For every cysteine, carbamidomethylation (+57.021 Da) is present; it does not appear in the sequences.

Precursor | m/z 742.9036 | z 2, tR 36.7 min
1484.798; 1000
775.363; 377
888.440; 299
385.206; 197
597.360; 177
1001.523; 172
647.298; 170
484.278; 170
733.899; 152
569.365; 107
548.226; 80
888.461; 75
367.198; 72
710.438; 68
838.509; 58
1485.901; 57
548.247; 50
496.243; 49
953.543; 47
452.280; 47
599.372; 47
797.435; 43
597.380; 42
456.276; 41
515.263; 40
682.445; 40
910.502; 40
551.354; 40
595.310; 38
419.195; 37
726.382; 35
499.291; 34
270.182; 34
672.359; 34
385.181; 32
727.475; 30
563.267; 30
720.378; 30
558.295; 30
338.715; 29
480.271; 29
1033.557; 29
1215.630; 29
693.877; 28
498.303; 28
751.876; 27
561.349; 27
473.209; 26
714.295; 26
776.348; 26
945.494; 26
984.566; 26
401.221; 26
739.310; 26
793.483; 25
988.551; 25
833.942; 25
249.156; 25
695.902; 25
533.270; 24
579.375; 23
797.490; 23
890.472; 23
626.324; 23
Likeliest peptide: (+27.99)-LKDVLLQVEDER
P(correct): 85%
Competing matches: -
Mods: formylation on the N-terminus
Formula: C64H109N17O23
Monoisotopic mass: 1483.7882 Da
Error: +3.0 ppm
Intensity explained: 69%
Bond coverage: 9 of 11
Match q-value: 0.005
Protein match: Myosin-9 (Myh9, Q8VDD5)
Residues: 1844-1855
Labelled peaks:
419.195  y3
548.226  y4
647.298  y5
775.363  y6
888.440  y7
1001.523  y8
1215.630  y10
672.359  y11^2
270.182  b2
385.206  b3
484.278  b4
597.360  b5
710.438  b6
838.509  b7
367.198  b3-H2O
569.365  a5
682.445  a6
733.899  prec-H2O^2
1484.798  prec

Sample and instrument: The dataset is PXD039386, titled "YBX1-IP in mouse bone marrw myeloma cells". The sample under study is from Mus musculus. Recorded for this sample: material: bone marrow myeloma cells; treatment: immunoprecipitation with anti-YBX1 antibody; extract: YBX1 immunoprecipitate, in-gel trypsin digest. The protease here was trypsin. These are CID spectra acquired on Q Exactive HF.